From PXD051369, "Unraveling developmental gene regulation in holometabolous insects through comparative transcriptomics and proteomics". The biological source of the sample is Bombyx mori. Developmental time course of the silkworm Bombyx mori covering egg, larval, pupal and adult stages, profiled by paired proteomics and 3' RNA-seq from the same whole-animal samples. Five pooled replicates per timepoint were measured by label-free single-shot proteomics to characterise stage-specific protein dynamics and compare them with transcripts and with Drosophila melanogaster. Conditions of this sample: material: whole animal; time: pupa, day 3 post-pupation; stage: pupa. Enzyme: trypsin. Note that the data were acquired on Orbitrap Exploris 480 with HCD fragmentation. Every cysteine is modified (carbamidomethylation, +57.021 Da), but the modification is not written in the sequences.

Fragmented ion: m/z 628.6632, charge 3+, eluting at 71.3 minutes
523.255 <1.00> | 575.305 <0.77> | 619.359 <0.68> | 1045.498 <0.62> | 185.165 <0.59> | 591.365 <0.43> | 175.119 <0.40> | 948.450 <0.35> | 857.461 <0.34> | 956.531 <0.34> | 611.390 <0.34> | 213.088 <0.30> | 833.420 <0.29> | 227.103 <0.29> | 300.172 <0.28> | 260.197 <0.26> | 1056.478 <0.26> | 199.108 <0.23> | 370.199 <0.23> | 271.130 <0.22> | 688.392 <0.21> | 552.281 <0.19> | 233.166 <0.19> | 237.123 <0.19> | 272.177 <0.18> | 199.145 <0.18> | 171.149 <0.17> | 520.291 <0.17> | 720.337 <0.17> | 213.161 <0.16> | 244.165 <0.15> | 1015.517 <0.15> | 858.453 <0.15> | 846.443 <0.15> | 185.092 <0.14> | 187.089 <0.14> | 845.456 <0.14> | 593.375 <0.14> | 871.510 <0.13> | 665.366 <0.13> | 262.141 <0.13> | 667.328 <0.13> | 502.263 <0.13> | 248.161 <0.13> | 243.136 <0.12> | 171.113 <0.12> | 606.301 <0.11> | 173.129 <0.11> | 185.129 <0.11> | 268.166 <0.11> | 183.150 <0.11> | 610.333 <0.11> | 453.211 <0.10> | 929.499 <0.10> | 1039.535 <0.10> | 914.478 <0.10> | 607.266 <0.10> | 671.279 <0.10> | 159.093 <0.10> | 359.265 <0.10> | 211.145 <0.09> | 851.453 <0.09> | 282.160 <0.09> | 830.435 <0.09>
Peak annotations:
y(2)	248.16
b(4)	520.29
y(5)	575.31
a(5)	591.37
b(5)	619.36
y(6)	688.39
b(7)	845.46
y(7)	851.45
b(8)-H2O	914.48
b(9)-H2O	1015.52
y(9)	1039.54
Proposed peptide: RYISVPESTYIPTETK
How sure: probable
Theoretical neutral mass: 1882.9676 Da; Share of listed intensity explained: 21%; Precursor neutral mass: 1882.968 Da